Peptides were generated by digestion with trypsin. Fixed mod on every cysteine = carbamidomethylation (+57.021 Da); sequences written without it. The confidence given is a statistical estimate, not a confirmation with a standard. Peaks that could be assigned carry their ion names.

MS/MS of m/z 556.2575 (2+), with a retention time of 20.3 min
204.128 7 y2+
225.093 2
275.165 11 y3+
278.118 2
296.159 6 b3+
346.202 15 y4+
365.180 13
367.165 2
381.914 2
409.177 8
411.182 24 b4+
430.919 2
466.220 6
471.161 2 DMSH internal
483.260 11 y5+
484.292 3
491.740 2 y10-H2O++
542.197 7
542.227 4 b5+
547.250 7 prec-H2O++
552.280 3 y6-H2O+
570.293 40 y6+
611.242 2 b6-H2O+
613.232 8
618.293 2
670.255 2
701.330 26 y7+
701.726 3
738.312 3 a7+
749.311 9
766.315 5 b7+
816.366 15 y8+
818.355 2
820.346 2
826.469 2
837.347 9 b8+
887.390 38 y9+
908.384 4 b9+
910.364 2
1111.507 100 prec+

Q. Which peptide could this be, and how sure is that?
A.
- [Gln->pyro-Glu]-QLADMSHAAGK	99%